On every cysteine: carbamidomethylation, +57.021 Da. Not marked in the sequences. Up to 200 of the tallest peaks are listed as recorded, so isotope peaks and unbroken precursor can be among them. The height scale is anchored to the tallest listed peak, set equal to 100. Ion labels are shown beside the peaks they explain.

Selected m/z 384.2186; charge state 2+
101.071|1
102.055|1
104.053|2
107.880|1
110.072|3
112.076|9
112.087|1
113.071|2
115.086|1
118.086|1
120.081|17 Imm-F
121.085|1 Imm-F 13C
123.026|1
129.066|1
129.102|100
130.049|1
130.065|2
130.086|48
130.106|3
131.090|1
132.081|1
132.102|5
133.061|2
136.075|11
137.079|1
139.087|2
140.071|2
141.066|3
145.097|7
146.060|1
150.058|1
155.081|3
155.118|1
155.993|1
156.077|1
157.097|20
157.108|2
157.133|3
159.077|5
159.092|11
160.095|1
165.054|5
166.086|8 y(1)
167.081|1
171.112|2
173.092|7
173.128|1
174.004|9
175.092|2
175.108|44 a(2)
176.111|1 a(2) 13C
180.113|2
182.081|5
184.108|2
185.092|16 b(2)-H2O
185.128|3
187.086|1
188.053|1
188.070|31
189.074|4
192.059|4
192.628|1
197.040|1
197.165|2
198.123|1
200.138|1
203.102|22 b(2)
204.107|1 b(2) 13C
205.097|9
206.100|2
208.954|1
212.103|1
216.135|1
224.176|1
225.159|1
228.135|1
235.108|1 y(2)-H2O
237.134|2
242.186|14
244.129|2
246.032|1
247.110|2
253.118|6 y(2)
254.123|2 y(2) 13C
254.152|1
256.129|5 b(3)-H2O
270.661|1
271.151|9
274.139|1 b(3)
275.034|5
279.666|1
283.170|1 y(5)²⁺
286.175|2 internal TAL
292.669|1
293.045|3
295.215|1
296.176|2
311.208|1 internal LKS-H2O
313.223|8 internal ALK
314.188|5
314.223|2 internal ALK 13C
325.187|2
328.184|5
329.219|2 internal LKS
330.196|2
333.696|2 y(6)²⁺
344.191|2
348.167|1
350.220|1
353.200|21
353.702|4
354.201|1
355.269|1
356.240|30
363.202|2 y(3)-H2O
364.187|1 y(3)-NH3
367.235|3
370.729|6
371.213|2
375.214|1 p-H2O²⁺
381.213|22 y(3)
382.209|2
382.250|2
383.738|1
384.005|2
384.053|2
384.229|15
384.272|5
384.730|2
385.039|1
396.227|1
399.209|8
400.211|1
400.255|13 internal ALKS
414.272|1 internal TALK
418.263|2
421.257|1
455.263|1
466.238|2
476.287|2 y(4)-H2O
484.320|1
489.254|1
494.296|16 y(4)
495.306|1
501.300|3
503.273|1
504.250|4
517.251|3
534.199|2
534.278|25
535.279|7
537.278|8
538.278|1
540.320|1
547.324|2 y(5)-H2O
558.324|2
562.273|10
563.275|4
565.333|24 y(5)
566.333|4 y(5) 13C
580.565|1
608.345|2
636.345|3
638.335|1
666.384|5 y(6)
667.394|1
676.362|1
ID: TTALKSF
Reliability: high, 99%
Formula: C35H58N8O11
Calculated monoisotopic mass: 766.4225 Da
Mass error: +0.2 ppm
Share of listed intensity explained: 27%
Bond coverage: 6 of 6
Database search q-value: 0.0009
Source protein: Superkiller complex protein 3 (SKIC3, Q6PGP7)
Residues whose order the peaks leave open: none

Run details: The sample comes from Homo sapiens. Conditions of this sample: material: prefrontal cortex, sarkosyl-insoluble filament extract; clinical group: FTLD-TDP type C; extract: sarkosyl-insoluble, chymotrypsin digest; fraction: 2. The proteins underwent chymotrypsin digestion. Mass spectrometer Q Exactive Plus, fragmentation HCD.